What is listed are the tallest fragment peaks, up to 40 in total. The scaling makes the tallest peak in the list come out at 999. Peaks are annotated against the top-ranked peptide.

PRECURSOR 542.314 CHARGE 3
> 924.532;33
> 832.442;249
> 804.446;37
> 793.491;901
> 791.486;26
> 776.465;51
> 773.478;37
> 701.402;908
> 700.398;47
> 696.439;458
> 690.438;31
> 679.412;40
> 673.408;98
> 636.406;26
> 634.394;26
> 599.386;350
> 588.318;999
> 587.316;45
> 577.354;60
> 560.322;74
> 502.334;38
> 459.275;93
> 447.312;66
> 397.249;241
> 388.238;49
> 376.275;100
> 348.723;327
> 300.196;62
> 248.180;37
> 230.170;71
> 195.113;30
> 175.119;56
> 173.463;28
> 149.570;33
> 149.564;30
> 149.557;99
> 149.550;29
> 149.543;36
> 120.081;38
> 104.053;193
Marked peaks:
mz,ion
104.053,imm. M
175.119,y1+
195.113,internal-PP
230.170,intact tag
300.196,y5++
348.723,y6++
388.238,b2+
397.249,y7++
459.275,b3+
502.334,y4+
560.322,a4+
588.318,b4+
599.386,y5+
673.408,a5+
679.412,y6-NH3+
696.439,y6+
701.402,b5+
776.465,y7-NH3+
793.491,y7+
804.446,a6+
832.442,b6+
924.532,y8+
Suggested sequence: (tmt)-SAAELMPPPTLLR [secure]
PTMs: a TMT 6/10/11-plex tag on the N-terminus
Formula: C70[13C]4H126N17[15N]O20S
Calculated mass: 1623.9221 Da
From protein: U4/U6 snRNA-associated-splicing factor PRP24 (CTHT_0047040, G0S9S9)
Species: Chaetomium thermophilum

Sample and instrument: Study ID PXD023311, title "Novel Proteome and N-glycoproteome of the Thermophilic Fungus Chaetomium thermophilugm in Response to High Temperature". Species sampled: Thermochaetoides thermophila. Sample conditions: strain: CGMCC 3.17990; material: mycelium; medium: CCM medium; time: 3 days growth; temperature: 30, 50 and 55 °C mixed in one TMT set; fraction: 16. The digesting enzyme was trypsin. Instrument and fragmentation method: Q Exactive Plus, HCD.